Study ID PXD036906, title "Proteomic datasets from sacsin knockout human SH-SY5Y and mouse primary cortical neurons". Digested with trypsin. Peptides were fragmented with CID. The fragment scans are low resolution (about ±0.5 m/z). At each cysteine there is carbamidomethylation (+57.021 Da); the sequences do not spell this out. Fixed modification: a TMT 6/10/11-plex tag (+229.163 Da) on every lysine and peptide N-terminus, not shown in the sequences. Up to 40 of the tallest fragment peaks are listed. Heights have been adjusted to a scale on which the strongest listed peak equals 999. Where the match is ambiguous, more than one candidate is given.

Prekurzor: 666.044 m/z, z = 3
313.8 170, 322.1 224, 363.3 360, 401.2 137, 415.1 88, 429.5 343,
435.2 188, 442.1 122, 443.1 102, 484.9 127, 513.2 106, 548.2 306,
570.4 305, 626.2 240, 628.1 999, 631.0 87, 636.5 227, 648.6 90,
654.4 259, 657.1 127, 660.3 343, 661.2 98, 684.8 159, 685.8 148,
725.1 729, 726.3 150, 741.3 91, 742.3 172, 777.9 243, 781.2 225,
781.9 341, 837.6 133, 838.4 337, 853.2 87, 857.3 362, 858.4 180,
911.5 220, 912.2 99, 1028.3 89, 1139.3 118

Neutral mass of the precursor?
Using (m/z − 1.00728) × 3, the mass is 1995.110 Da.

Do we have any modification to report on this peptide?
No.

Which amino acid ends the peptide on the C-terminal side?
R, that is, arginine.

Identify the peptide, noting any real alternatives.
  GNPQVQDGNPVILLFR (confidence 99%)

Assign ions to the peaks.
322.1 (y2), 363.3 (b5^2), 401.2 (b2), 429.5 (y7^2), 435.2 (y3), 513.2 (b8^2), 548.2 (y4), 570.4 (b9^2), 626.2 (b4), 636.5 (y11^2), 660.3 (p-H2O^3), 725.1 (b12^2 or b5), 742.3 (y6-H2O), 781.9 (b13^2), 838.4 (b14^2), 853.2 (b6), 857.3 (y7), 858.4 (y7 M+1), 911.5 (b15^2), 1028.3 (y9), 1139.3 (b9)

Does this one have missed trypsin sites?
No missed cleavages.

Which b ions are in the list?
b2, b4, b5, b6, b8, b9, b13, b14 and b15.

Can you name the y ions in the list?
y2, y3, y4, y7, y9 and y11.